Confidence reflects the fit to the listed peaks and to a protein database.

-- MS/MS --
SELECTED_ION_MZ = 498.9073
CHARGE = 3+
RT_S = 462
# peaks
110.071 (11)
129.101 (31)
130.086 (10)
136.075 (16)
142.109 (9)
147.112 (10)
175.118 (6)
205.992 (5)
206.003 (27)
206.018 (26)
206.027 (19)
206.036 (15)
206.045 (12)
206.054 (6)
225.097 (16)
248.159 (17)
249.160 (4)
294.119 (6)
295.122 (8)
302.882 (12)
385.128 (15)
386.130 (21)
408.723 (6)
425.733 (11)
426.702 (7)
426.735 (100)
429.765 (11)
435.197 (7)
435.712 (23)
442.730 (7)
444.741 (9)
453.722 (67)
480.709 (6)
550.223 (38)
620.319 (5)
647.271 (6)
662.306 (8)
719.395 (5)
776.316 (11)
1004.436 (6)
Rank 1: RYDDPEVQ[+0.9840]KDTK (98%)
Error: +0.2 ppm; Intensity explained: 25%; Bond coverage: 8 of 11; From protein: Stress-70 protein, mitochondrial (Hspa9, P38647); Protein positions: 127-138; Neutral mass: 1493.700 Da
Interpreted peaks: y1+ (147.112), y2+ (248.159), y5+ (620.319), y6+ (719.395), b3+ (435.197), b4+ (550.223), b5+ (647.271), b6+ (776.316), b8+ (1004.436), y1-H2O+ (129.101), y1-NH3+ (130.086), imm Y (136.075)

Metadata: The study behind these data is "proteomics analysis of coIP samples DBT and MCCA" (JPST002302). The sample comes from Mus musculus. Experimental condition: genotype: wild type; treatment: anti-DBT antibody pull-down. Protease: trypsin. Instrument used: Q Exactive. Fragmentation used: HCD.